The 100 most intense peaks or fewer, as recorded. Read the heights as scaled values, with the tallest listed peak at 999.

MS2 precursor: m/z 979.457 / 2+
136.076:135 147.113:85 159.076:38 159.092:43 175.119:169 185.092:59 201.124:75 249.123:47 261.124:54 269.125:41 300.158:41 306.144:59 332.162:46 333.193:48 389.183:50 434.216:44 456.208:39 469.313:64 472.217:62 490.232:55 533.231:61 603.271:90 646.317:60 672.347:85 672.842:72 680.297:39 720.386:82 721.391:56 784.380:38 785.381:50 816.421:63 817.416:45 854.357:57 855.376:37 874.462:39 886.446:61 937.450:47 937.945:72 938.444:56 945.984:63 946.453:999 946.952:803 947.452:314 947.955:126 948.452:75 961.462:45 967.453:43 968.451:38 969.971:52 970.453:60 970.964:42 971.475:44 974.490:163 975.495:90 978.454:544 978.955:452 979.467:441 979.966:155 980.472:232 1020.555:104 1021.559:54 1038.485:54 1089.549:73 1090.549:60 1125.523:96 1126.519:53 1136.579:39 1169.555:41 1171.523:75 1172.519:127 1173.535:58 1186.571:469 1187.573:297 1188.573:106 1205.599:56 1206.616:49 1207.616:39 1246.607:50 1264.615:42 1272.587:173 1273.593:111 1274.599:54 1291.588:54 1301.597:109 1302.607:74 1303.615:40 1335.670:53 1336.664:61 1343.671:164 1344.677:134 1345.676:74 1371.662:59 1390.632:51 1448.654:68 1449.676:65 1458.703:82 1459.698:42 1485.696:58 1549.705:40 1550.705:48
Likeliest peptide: GAGTDANVFSALYNEDGTR
Posterior probability: 0.90
Competing matches: -
Modifications: none | Elemental formula: C82H124N24O32 | Calculated mass: 1956.8813 Da | Cleavages seen: 9 of 18 | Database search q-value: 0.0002
Ions assigned: 1272.587 y11 | 175.119 y1 | 136.076 immonium Y | 1273.593 y11 isotope | 1125.523 y10 | 970.453 precursor-H2O(2+) | 1371.662 y12 | 1485.696 y13 | 854.357 y7 | 1038.485 y9 | 1274.599 y11 2nd isotope | 1126.519 y10 isotope | 333.193 y3 | 967.453 y8 | 269.125 b4-H2O | 968.451 y8 isotope

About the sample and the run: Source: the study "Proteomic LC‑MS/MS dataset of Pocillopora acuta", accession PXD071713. The specimen is from Pocillopora acuta. Recorded for this sample: material: whole larvae (pool of 10); time: stage 4 settler. Peptides were generated by digestion with trypsin. How were the spectra acquired? On Q Exactive HF, using HCD.